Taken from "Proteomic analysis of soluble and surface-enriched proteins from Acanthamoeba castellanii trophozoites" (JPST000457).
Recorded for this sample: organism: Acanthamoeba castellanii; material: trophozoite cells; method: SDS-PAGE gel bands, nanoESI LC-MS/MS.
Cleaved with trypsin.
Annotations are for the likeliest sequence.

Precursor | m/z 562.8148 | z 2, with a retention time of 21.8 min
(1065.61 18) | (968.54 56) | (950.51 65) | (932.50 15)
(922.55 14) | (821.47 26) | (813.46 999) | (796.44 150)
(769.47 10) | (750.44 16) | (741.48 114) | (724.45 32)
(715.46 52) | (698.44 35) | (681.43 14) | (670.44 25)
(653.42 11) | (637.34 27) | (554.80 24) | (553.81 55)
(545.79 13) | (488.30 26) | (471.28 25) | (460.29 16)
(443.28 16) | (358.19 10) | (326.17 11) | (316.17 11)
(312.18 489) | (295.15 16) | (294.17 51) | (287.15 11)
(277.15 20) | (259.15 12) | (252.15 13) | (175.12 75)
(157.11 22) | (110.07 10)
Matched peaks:
y1	175.12
y2	312.18
y5	637.34
y6	750.44
y7	821.47
y8	968.54
b4	488.30
b6	698.44
b7	813.46
b8	950.51
y2-18	294.17
y2-17	295.15
b2-17	287.15
b3-17	358.19
b7-17	796.44
b8-18	932.50
a6	670.44
prec-18^2	553.81
H immonium	110.07
Sequence: RFALPLDHR (prob. 0.99)
Mods: none
Calculated mass: 1123.6251 Da
Cleavages seen: 7 of 8
Measured neutral mass: 1123.615 Da